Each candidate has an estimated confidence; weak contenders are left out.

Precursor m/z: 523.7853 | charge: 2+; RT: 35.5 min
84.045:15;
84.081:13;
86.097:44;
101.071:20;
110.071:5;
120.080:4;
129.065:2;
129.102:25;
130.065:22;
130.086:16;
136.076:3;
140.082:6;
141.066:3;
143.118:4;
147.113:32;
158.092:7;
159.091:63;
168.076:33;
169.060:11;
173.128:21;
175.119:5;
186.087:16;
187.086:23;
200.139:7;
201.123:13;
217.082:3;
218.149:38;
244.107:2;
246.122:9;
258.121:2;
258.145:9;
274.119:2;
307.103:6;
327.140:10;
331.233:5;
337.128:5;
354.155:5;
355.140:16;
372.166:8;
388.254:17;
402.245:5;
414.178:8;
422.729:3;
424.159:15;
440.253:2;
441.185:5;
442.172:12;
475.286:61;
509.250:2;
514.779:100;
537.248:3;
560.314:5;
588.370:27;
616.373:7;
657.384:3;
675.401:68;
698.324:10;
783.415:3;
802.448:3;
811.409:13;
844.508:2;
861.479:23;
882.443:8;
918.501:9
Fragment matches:
- 147.11: y1
- 218.15: y2
- 331.23: y3
- 388.25: y4
- 475.29: y5
- 588.37: y6
- 675.40: y7
- 861.48: y8
- 918.50: y9
- 186.09: b2
- 372.17: b3
- 129.10: y1-H2O
- 130.09: y1-NH3
- 200.14: y2-H2O
- 201.12: y2-NH3
- 422.73: y8-NH3++
- 168.08: b2-H2O
- 169.06: b2-NH3
- 354.16: b3-H2O
- 355.14: b3-NH3
- 441.19: b4-H2O
- 442.17: b4-NH3
- 698.32: b7-H2O
- 811.41: b8-H2O
- 882.44: b9-H2O
- 101.07: a1
- 158.09: a2
- 514.78: precursor-H2O++
- 244.11: int. GW
- 246.12: int. WS-CO
- 258.15: int. LSG
- 274.12: int. WS
- 84.05: imm Q-NH3
- 84.08: imm K-NH3
- 86.10: imm L/I
- 159.09: imm W
Sequence: QGWSLSGLAK, 0.99
Modified residues: none | Calculated monoisotopic mass: 1045.5556 Da | Precursor error: +0.4 ppm | Share of listed intensity explained: 81% | Taxon: Nezara viridula | Residues the ladder does not order: none

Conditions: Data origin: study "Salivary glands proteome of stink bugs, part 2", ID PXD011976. The sample was sourced from Nezara viridula. The sample: material: salivary glands; sex and stage: mature female; extract: soluble protein extract, trypsin digest. The protease used was trypsin. Instrument of acquisition: Q Exactive Plus.